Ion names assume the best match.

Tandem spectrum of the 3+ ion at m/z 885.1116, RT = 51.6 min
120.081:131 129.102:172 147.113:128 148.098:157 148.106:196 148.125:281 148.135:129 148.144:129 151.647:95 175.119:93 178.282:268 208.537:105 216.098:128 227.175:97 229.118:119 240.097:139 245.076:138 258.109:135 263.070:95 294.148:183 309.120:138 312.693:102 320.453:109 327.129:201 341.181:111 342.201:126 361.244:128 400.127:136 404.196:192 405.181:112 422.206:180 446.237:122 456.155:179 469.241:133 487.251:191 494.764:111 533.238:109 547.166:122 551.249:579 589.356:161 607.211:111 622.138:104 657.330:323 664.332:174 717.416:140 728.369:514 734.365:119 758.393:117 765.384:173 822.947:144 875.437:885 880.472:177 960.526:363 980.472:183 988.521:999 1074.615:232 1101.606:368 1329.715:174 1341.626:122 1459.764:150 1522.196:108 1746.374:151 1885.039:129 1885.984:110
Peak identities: 147.113 [y1] | 294.148 [y2] | 422.206 [y3] | 551.249 [y4] | 664.332 [y5] | 765.384 [y6] | 980.472 [y8] | 657.330 [b6] | 728.369 [b7] | 875.437 [b8] | 988.521 [b9] | 494.764 [b9 2+] | 1101.606 [b10] | 1329.715 [b12] | 129.102 [y1-H2O] | 404.196 [y3-H2O] | 405.181 [y3-NH3] | 487.251 [y4-CH4SO] | 533.238 [y4-H2O] | 960.526 [a9] | 216.098 [internal-SQ] | 227.175 [internal-II] | 229.118 [internal-LD] | 240.097 [internal-EQ-H2O] | 245.076 [internal-DE] | 258.109 [internal-EQ] | 342.201 [internal-ILD] | 120.081 [immonium F]
Best hit: GRTLNDAFIILDESQNTTIEQM(+15.99)K 0.99
Formula: C112H185N31O41S; Calculated monoisotopic mass: 2652.3065 Da; Mass error: +2.4 ppm; Protein's organism: Escherichia coli; Precursor neutral mass: 2652.313 Da; Order taken from the database: G1-D6, L11-D12, E13-Q15, N16-T17

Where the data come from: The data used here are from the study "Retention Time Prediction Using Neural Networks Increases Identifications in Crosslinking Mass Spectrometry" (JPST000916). The sample comes from Escherichia coli. Recorded for this sample: material: Fanconi anaemia monoubiquitin ligase complex; extract: SCX fractionation; fraction: SCX 16. Digestion protease: trypsin. Spectra were acquired on Q Exactive.